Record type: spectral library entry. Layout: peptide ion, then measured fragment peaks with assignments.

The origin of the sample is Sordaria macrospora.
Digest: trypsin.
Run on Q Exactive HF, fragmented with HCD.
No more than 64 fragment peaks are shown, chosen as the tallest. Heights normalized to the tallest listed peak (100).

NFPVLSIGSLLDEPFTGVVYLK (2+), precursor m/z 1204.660
(169.134 84.7) internal PV-28
(181.114 10.1)
(186.976 10.8)
(197.129 86.5) internal PV
(234.124 81.7) a2
(262.119 41.9) b2
(305.104 23.3)
(310.212 62.8) internal PVL
(359.170 65.3) b3
(379.235 86.8)
(397.245 36.7) internal PVLS
(423.258 17.0) y3
(441.213 18.1) b4-17
(458.242 13.9) b4
(502.268 15.8)
(520.745 10.9)
(522.329 24.2) y4
(554.304 14.1) b5-17
(571.330 17.6) b5
(601.332 10.8) internal PFTGVV
(636.367 13.6)
(640.345 13.2) b6-18
(678.416 17.3) y6
(919.645 10.1)
(1023.581 57.9) y9
(1134.586 12.2)
(1152.619 40.1) y10
(1267.651 49.0) y11
(1330.735 22.7)
(1380.717 43.3) y12
(1581.846 17.4)
(1637.884 100.0) y15
(1638.864 63.0)
(1750.946 38.4) y16
(1819.928 11.4)
(1837.981 48.1) y17
(1951.050 21.4) y18
Match probability: 0.99

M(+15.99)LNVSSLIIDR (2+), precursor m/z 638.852
(102.056 6.2)
(120.081 16.8)
(130.032 5.2)
(133.086 4.7)
(136.076 6.9)
(141.102 8.9)
(158.093 4.9) y1-17
(169.097 6.0)
(169.134 48.4)
(175.120 59.8) y1
(186.125 5.4)
(196.147 5.9)
(197.128 25.3) b2-64
(201.124 6.1) internal SL
(224.615 4.0)
(233.132 92.1) a2
(238.120 5.0)
(261.127 60.3) b2
(311.173 6.7) b3-64
(337.186 4.5)
(375.169 33.0) b3
(403.230 22.3) y3
(446.247 6.0) a4
(474.238 8.1) b4
(513.311 4.9)
(516.313 20.5) y4
(629.399 7.3) y5
(716.433 32.9) y6
(803.463 100.0) y7
(817.664 4.2)
(902.531 44.0) y8
(903.523 7.5)
(999.526 4.2)
(1016.579 75.1) y9
(1017.567 18.1)
(1129.652 8.0) y10
(1140.623 7.7)
Match probability: 0.99

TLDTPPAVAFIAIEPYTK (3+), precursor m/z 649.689
(136.076 39.0) imm Y
(143.118 4.1) internal AV-28
(147.113 17.7) y1
(157.133 14.4) internal IA-28
(159.092 54.1)
(169.097 15.7) internal PA
(170.061 5.3)
(171.113 6.7) internal AV
(185.129 13.1) internal IA
(187.145 92.2) a2
(191.117 6.5) internal AF-28
(207.112 4.4)
(215.140 23.9) b2
(217.081 4.5) internal DT
(219.113 7.1) internal AF
(230.150 5.8) y2-18
(233.129 13.3) internal PY-28
(233.165 13.2)
(235.108 12.8)
(240.134 4.7)
(243.134 4.7) internal IE
(248.161 30.0) y2
(258.144 6.0)
(261.123 16.0) internal PY
(265.115 5.5)
(266.151 22.7) internal PPA
(268.167 5.7) internal PAV
(276.156 5.1)
(300.119 16.4)
(305.094 10.4)
(306.144 4.5)
(330.166 4.3) b3
(332.194 5.3) internal AFI
(337.224 4.4)
(362.170 13.2) internal PYT
(365.219 28.2) internal PPAV
(399.186 8.0)
(411.223 5.7) y3
(436.255 14.2) internal PPAVA
(446.257 5.8)
(490.263 5.2) y4-18
(508.278 100.0) y4
(583.327 7.0) internal PPAVAF
(593.327 4.8)
(619.305 19.7) y5-18
(637.316 12.7) y5
(640.364 7.6)
(678.341 4.1) b7-18
(680.358 19.9)
(696.364 16.3) b7
(750.407 29.4) y6
(751.395 5.2)
(795.422 13.6) b8
(803.412 4.3)
(821.442 54.1) y7
(827.430 17.3)
(848.443 5.4) b9-18
(866.449 17.8) b9
(867.467 5.2)
(912.482 4.4)
(934.518 16.0) y8
(1013.503 8.2)
(1335.703 8.0)
(1336.001 4.6)
Match probability: 0.99

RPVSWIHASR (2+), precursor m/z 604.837
(86.097 9.5) imm L/I
(98.061 9.1)
(110.072 89.8) imm H
(112.088 47.4) imm R-17
(113.072 20.1)
(115.087 10.8)
(140.082 10.5)
(157.108 93.4) y1-18
(158.093 11.1) y1-17
(169.133 19.7)
(175.119 84.3) y1
(209.104 20.5) internal HA
(219.523 5.5)
(223.208 11.6)
(227.116 6.0)
(237.135 11.4) b2-17
(262.151 7.7) y2
(305.094 8.3)
(316.165 5.6) y3-17
(333.187 5.4) y3
(400.769 5.6)
(453.218 7.2) y4-17
(470.249 22.4) y4
(587.323 7.5)
(595.834 12.7) precursor-18(2+)
(596.327 57.9) precursor-17(2+)
(596.819 7.7)
(598.335 5.7)
(626.337 6.1) b5
(707.538 5.4)
(711.436 12.9)
(722.398 6.2) b6-17
(739.425 58.8) b6
(769.409 11.9) y6
(856.443 24.6) y7
(876.476 12.1) b7
(955.504 8.0) y8
(1004.538 6.2)
(1034.547 23.7) b9
(1052.566 100.0) y9
(1149.602 8.6)
Match probability: 0.99

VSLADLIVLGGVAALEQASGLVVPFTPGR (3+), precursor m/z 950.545
(201.123 3.2) internal SL
(217.134 3.2) internal PF-28
(240.099 3.2)
(243.134 1.7) internal LE
(245.128 3.7) internal PF
(282.181 6.3) b3-18
(300.156 5.9) internal LAD
(312.166 9.0) y3-17
(329.192 28.5) y3
(346.175 1.8) internal PFT
(356.193 2.9)
(357.211 1.9) internal SGLV
(369.176 5.2)
(387.189 4.8) internal SLAD
(413.235 2.0)
(430.242 9.7) y4
(441.274 4.4) internal DLIV
(468.244 5.0) b5-18
(469.276 5.5)
(482.261 11.9)
(486.255 4.9) b5
(500.274 5.7)
(512.306 3.7)
(554.323 1.8)
(568.345 3.6)
(571.342 3.3) a6
(577.309 4.3) y5
(581.328 8.9) b6-18
(582.345 3.6)
(595.349 6.6)
(598.317 1.5)
(599.341 11.3) b6
(613.358 6.0)
(625.391 1.6)
(656.357 1.9) y6-18
(657.337 3.7) y6-17
(674.363 100.0) y6
(694.416 9.3) b7-18
(698.405 3.6)
(712.423 16.0) b7
(726.379 3.2)
(773.430 33.6) y7
(793.478 4.1) b8-18
(797.412 3.4)
(810.469 1.6)
(811.494 12.1) b8
(825.511 3.3)
(872.499 25.3) y8
(924.575 3.3) b9
(925.562 3.6)
(985.593 6.0) y9
(986.575 3.5)
(1038.611 1.7) b11
(1042.604 16.0) y10
(1054.535 3.4)
(1129.635 19.3) y11
(1153.614 1.6)
(1200.668 10.2) y12
(1311.712 1.8) y13-17
(1328.730 7.6) y13
(1329.715 4.1)
(1457.758 4.6) y14
(1458.761 5.2) y14 isotope
(1570.847 1.7) y15
Match probability: 0.99

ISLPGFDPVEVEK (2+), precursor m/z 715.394
(102.056 4.6) imm E
(110.072 9.0)
(120.081 25.8) imm F
(121.772 5.0)
(127.087 9.3) internal PG-28
(129.102 30.2) y1-18
(130.087 18.7) y1-17
(136.076 20.2)
(143.118 5.1)
(147.113 20.2) y1
(155.082 35.9) internal PG
(159.092 6.3)
(166.086 5.0)
(169.134 4.9)
(171.113 6.9)
(173.129 17.5) a2
(175.120 7.6)
(183.112 22.8) b2-18
(183.150 5.1)
(186.125 5.6)
(187.089 5.5)
(187.108 5.7)
(201.125 42.8) b2
(216.097 5.6)
(224.545 9.4)
(229.118 8.5) internal VE
(229.224 5.8)
(258.145 7.6) y2-18
(263.140 8.1)
(274.109 6.1)
(274.156 4.8)
(276.155 9.3) y2
(296.196 19.2) b3-18
(302.152 5.7) internal PGF
(326.171 10.7) internal PVE
(375.223 9.8) y3
(388.763 5.2)
(417.179 75.0) internal PGFD
(425.241 8.8) internal PVEV
(504.269 7.0) y4
(700.387 100.0) y6
(742.347 10.4)
(815.417 6.6) y7
(841.409 7.5)
(860.476 5.4)
(902.483 4.9)
(962.489 9.7) y8
(1003.552 5.3)
(1019.496 35.8) y9
(1116.561 79.3) y10
(1341.263 19.1)
Match probability: 0.90